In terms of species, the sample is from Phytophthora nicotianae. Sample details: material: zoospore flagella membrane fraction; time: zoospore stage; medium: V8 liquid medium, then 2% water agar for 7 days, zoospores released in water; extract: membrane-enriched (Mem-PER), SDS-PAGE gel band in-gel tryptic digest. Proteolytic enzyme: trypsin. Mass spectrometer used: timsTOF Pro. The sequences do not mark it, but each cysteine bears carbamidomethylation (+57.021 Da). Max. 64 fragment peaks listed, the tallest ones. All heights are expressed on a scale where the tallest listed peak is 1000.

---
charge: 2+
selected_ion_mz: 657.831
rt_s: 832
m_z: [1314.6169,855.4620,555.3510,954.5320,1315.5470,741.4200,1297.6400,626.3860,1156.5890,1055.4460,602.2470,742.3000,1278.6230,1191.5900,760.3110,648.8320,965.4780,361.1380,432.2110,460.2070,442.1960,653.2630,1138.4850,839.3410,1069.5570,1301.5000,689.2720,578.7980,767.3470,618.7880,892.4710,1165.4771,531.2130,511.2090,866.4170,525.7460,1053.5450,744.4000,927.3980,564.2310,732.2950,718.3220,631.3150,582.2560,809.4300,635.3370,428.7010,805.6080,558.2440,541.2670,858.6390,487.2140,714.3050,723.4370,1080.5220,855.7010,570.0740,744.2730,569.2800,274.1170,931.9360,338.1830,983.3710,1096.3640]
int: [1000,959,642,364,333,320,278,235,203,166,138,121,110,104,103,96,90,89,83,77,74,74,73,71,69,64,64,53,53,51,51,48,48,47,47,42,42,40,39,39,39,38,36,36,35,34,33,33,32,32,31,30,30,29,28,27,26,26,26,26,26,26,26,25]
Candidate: SASDVNDAPPTLK 99%
Mods: none | Formula: C55H91N15O22 | Protein: Ca2:Cation Antiporter (CaCA) Family (AM587_10016636, W2JHB8) | Neutral mass: 1313.647 Da | Termini: one end was not made by the enzyme
Assignments: 361.1380: b4, 432.2110: a5, 442.1960: b5-H2O, 460.2070: b5, 555.3510: y5, 578.7980: y11^2+, 626.3860: y6, 648.8320: prec-H2O^2+, 689.2720: b7, 741.4200: y7, 742.3000: b8-H2O, 760.3110: b8, 839.3410: b9-H2O, 855.4620: y8, 954.5320: y9, 1069.5570: y10, 1156.5890: y11